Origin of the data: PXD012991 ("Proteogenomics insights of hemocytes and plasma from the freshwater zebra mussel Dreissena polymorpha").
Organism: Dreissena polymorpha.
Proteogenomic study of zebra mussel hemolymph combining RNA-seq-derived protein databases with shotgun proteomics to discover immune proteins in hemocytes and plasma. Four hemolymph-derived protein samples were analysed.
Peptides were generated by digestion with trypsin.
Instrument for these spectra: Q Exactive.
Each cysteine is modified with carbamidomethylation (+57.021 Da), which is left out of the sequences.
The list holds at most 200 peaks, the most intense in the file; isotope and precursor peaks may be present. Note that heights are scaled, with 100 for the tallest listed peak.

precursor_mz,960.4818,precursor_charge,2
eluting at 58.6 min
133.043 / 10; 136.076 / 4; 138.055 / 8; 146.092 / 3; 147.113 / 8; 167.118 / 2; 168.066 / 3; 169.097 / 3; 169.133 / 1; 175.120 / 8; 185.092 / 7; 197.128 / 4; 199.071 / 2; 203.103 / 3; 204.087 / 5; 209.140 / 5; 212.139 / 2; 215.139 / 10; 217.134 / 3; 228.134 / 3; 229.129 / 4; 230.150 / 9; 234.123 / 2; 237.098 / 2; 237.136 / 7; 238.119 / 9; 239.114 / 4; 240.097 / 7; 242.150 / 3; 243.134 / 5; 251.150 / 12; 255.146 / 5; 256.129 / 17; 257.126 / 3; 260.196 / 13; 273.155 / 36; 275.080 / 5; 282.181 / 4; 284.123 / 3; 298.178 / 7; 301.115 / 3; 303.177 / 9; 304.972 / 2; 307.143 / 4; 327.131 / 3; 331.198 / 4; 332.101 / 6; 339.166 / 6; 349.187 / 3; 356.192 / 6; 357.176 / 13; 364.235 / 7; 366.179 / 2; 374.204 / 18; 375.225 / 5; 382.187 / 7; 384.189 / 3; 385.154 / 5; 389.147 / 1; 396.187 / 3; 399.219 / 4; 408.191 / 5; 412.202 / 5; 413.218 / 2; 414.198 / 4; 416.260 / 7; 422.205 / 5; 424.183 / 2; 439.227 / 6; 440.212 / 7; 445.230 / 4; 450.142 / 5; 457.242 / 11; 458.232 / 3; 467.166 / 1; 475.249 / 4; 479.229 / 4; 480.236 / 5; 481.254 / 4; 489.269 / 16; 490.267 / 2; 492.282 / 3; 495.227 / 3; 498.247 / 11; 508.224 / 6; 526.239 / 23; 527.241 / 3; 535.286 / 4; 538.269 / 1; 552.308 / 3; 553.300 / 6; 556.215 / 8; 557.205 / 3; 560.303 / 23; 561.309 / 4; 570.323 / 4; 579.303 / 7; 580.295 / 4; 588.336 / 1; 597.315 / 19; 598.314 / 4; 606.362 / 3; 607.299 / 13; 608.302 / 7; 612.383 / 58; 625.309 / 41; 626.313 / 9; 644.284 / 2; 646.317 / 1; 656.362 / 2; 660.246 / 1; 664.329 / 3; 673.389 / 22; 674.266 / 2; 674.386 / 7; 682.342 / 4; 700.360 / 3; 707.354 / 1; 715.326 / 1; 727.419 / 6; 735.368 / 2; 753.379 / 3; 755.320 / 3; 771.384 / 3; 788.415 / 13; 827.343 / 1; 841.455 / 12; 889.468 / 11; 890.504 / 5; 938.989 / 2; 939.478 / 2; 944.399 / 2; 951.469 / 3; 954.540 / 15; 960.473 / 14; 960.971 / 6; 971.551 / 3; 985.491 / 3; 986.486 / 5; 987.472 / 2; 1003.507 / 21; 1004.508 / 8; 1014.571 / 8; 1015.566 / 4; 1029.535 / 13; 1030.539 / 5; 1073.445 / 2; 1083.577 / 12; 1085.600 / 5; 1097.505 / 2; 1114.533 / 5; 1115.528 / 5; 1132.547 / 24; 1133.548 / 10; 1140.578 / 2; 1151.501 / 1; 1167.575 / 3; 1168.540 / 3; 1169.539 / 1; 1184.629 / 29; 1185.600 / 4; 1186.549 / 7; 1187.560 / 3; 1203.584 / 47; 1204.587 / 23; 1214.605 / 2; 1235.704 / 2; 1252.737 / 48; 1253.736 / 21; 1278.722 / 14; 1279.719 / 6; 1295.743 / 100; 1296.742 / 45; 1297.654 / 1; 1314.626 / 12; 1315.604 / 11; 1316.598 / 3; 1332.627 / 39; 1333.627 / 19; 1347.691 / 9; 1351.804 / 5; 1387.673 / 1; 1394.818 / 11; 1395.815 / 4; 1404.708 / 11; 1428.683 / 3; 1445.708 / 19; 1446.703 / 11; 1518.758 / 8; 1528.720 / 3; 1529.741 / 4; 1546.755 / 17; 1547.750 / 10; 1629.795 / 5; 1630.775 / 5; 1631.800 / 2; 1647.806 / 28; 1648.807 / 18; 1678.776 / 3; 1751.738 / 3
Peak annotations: y1 (147.113), y2 (260.196), y3 (375.225), y4 (489.269), y5 (560.303), y6 (673.389), y8 (889.468), y8^2 (445.230), y9 (1003.507), y11 (1203.584), y12 (1332.627), y13 (1445.708), y14 (1546.755), y15 (1647.806), b2 (273.155), b3 (374.204), b4 (475.249), b5 (588.336), b7 (788.415), b10 (1132.547), y6-NH3 (656.362), y9-H2O (985.491), y9-NH3 (986.486), y11-NH3 (1186.549), y12-H2O (1314.626), y12-NH3 (1315.604), y13-NH3 (1428.683), y14-NH3 (1529.741), y15-H2O (1629.795), y15-NH3 (1630.775), b2-H2O (255.146), b2-NH3 (256.129), b3-H2O (356.192), b3-NH3 (357.176), b4-H2O (457.242), b5-H2O (570.323), b6-NH3 (700.360), b7-NH3 (771.384), b10-H2O (1114.533), b13-H2O^2 (707.354), b14-NH3 (1528.720), parent-H2O^2 (951.469), internal AND (301.115), internal DLAN (414.198), y4 13C (490.267), y5 13C (561.309), y9 13C (1004.508), b10-H2O 13C (1115.528), b10 13C (1133.548), y11-NH3 13C (1187.560), y11 13C (1204.587), y12-NH3 13C (1316.598), y12 13C (1333.627), y13 13C (1446.703), y14 13C (1547.750), y15 13C (1648.807)
Peptide: TK[Carbamyl]TTLEAENTDLANDLK
Probability: 90%
PTMs: carbamylation on K2
Formula: C79H134N22O33
Calculated monoisotopic mass: 1918.9484 Da
Intensity explained: 38%
Protein: Myosin motor domain-containing protein (DPMN_026642, A0A9D4RDQ0)
Residues: 1118-1134
Measured neutral mass: 1918.949 Da
Stretches of unproven order: T1-K2